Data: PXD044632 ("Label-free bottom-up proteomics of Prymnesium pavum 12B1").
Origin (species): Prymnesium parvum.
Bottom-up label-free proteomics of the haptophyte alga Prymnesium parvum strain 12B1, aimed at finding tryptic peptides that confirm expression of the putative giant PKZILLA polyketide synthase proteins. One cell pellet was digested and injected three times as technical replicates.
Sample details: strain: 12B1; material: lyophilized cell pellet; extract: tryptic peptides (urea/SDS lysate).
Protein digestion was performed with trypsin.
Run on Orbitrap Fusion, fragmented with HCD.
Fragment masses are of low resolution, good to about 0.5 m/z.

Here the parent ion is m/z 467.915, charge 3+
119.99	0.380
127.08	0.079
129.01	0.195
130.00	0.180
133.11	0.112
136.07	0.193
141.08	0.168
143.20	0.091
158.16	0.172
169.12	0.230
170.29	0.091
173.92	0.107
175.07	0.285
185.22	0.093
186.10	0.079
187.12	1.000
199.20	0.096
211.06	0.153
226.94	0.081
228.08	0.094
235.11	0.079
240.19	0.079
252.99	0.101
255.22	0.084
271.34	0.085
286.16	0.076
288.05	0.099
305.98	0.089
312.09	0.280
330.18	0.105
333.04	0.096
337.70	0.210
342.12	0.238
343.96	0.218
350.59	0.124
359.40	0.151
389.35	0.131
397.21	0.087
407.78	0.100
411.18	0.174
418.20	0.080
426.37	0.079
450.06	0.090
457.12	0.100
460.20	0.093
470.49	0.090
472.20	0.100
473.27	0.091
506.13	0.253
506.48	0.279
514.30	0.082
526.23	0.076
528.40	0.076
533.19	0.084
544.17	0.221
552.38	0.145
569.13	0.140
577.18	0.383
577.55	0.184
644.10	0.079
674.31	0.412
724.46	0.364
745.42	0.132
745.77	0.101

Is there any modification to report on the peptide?
No, there is none to report.

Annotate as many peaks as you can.
y1 +R at 175.07, y2 +I at 288.05, y4 +FA at 506.13, y5 +A at 577.18, y6 +P at 674.31, y6++ at 337.70, y7 +A at 745.42, y12++ at 644.10, b3 +DVE at 343.96, b5 +EA at 544.17, b5-H2O at 526.23, a2 at 187.12, immonium F at 119.99

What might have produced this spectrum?
DVEEALAPAFAIR - 0.99

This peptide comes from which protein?
CCR4-NOT transcription complex subunit 1 (AB1Y20_001101, A0AB34KCL7), residues 1674 to 1686.

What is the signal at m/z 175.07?
The annotation at m/z 175.07 is y1, which stands for the last residue (R), charge 1+.

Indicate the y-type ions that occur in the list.
y1, y2, y4, y5, y6, y7 and y12.